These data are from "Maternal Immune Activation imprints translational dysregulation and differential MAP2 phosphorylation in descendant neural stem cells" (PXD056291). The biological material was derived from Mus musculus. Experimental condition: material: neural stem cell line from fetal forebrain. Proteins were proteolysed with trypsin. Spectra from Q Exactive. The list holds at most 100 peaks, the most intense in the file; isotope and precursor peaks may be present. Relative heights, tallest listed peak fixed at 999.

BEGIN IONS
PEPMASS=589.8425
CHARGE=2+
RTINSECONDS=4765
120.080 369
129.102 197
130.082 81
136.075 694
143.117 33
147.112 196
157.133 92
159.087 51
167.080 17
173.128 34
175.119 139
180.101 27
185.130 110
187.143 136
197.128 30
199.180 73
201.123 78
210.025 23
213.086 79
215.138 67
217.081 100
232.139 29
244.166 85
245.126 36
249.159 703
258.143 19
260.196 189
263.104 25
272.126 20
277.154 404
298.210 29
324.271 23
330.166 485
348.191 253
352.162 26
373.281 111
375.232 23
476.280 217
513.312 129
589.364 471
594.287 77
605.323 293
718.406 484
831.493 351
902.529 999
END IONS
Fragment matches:
136.075 immonium Y
173.128 internal LS-CO
175.119 y1+
187.143 internal TL-CO
197.128 internal TL-H2O
201.123 internal LS
215.138 internal TL
245.126 y2-NH3+
249.159 a2+
277.154 b2+
298.210 internal LAL
348.191 b3+
375.232 y3+
476.280 y4+
605.323 y5+
718.406 y6+
831.493 y7+
902.529 y8+
Rank 1: YLALLETLSR
Certainty: 99%
Modified residues: none; Elemental formula: C54H91N13O16; Theoretical neutral mass: 1177.6707 Da; Error: -0.2 ppm; Matched intensity: 61%; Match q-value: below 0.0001; Observed mass: 1177.670 Da